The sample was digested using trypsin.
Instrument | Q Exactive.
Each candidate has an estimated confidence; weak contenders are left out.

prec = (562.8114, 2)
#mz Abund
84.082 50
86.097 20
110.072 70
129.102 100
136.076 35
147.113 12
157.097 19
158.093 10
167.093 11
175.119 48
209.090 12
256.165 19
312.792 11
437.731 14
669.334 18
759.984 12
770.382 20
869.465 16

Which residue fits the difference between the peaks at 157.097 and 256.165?
Gap: 99.068 | Match: valine (V) | Residue mass: 99.068

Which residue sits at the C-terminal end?
Arginine (R).

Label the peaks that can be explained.
- 110.072: imm(H)
- 129.102: a2
- 157.097: b2
- 158.093: y1-NH3
- 175.119: y1
- 256.165: b3
- 669.334: y6
- 770.382: y7
- 869.465: y8

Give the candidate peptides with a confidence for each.
GVVVTHANATR [99%]

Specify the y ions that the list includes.
y1, y6, y7 and y8.

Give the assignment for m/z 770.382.
m/z 770.382 corresponds to y7, i.e. the last 7 residues (THANATR), charge 1+.